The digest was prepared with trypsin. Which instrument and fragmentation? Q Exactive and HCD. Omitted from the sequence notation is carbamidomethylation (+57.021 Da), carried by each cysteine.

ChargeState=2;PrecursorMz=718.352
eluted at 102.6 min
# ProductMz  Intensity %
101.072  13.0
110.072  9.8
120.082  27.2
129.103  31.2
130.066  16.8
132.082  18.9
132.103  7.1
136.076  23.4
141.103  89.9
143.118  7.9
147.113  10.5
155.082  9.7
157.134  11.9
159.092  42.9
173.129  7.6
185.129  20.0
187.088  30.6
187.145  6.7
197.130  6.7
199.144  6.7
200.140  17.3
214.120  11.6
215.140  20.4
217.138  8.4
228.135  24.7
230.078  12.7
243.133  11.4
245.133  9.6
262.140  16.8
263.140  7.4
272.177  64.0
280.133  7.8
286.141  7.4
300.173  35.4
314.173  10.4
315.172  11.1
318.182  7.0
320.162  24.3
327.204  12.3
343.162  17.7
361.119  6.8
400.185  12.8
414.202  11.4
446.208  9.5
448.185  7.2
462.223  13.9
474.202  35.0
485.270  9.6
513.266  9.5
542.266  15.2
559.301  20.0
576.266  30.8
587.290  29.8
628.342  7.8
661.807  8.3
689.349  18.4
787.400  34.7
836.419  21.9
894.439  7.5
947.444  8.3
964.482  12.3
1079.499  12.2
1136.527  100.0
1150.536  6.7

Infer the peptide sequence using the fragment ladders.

The precursor sits at m/z 718.352 with charge 2+, so the neutral mass is 1434.689 Da.

Stepping through the y ions from the C-terminus, beginning from water plus a proton (19.018):
y1 147.113: +128.095 = K
y2 262.140: +115.027 = D
y4 462.223: +200.083 = possibly A + E (order not shown)
y5 576.266: +114.043 = N
y6 689.349: +113.083 = L/I
y7 836.419: +147.070 = F
y8 964.482: +128.063 = Q
y9 1079.499: +115.017 = D
y10 1136.527: +57.028 = G
MH+ exceeds the last y ion by 299.17, corresponding to possibly L/I + W (order not shown)

That gives [299.17 Da]GDQFLN[200.083 Da]DK; these steps do not settle the rest. Any L could be I.

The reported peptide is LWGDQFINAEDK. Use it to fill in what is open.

LW accounts for the 299.17 gap (calc. 299.163).
AE accounts for the 200.083 gap (calc. 200.080).
Peptide mass: 1434.678 Da (calculated).

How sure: 0.99
Fragment annotation: 101.072 Imm-Q; 120.082 Imm-F; 129.103 y_1-H2O; 147.113 y_1; 159.092 Imm-W; 262.140 y_2; 272.177 a_2; 300.173 b_2; 448.185 internal-GDQF; 462.223 y_4; 576.266 y_5; 661.807 y_11^2; 689.349 y_6; 836.419 y_7; 947.444 y_8-NH3; 964.482 y_8; 1079.499 y_9; 1136.527 y_10